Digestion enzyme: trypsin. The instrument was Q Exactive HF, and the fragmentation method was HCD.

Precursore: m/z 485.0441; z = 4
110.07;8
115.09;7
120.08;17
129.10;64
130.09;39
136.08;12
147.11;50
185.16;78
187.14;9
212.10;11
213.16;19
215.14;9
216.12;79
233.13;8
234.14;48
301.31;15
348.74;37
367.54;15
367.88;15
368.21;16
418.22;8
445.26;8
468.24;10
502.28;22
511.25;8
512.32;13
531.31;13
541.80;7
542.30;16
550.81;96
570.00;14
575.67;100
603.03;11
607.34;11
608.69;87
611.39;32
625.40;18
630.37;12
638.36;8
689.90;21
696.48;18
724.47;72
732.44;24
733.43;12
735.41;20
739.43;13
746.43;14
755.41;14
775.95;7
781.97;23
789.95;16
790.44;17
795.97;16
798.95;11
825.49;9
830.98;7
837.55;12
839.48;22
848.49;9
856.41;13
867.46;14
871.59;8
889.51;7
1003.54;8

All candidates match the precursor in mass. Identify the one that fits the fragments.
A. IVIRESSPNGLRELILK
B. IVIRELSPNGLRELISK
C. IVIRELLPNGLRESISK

IVIRELLPNGLRESISK (C). Series b and y, matched ions: 7 for A, 10 for B and 15 for C.

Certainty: almost certain, 99%
Peak assignments: 147.11 y1 | 234.14 y2 | 889.51 y8 | 445.26 y8^2 | 1003.54 y9 | 502.28 y9^2 | 550.81 y10^2 | 367.54 y10^3 | 575.67 y15^3 | 608.69 y16^3 | 213.16 b2 | 611.39 b5 | 724.47 b6 | 837.55 b7 | 795.97 b14^2 | 129.10 y1-H2O | 130.09 y1-NH3 | 541.80 y10-H2O^2 | 542.30 y10-NH3^2 | 185.16 a2 | 212.10 internal PN | 512.32 internal IREL | 367.88 y10^3 M+1 | 368.21 y10^3 M+2